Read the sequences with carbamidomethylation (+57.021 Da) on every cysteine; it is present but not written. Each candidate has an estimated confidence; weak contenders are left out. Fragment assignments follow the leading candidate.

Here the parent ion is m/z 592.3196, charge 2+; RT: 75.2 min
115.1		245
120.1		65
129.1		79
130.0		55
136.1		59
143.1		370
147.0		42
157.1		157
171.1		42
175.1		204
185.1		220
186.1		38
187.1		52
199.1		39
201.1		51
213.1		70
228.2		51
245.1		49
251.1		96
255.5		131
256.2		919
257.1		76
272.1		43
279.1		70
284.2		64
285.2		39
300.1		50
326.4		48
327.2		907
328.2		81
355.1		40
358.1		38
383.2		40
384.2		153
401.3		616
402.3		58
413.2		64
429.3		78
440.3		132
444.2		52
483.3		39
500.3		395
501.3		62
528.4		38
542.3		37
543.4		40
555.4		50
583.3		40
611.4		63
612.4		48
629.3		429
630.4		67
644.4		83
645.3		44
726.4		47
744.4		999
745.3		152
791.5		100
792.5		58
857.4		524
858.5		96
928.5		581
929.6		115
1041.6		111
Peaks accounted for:
y1+	175.1
y3+	401.3
y4+	500.3
y5+	629.3
y6+	744.4
y7+	857.4
y7++	429.3
y8+	928.5
y9+	1041.6
b1+	143.1
b2+	256.2
b3+	327.2
b4+	440.3
b5+	555.4
y1-H2O+	157.1
y3-H2O+	383.2
y3-NH3+	384.2
y4-NH3+	483.3
y5-H2O+	611.4
y6-H2O+	726.4
a1+	115.1
a2+	228.2
prec-H2O++	583.3
y3+ isotope	402.3
y4+ isotope	501.3
y5+ isotope	630.4
y6+ isotope	745.3
y7+ isotope	858.5
y8+ isotope	929.6
Assignment: [Carbamyl]-VIAIDEVPER 90%
Mods: carbamylation on the N-terminus
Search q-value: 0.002
Order taken from the database: P8-E9

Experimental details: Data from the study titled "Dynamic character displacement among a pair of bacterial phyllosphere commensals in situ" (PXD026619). The study covers Rhizobium sp. Leaf68 and Sphingomonas sp. Leaf257. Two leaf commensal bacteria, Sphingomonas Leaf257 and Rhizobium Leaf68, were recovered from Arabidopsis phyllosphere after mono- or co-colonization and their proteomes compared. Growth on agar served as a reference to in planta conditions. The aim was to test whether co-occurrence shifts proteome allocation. enzyme=trypsin. Fragmentation was carried out by HCD, with Orbitrap Fusion as the instrument. Fragment m/z values are accurate only to about 0.5.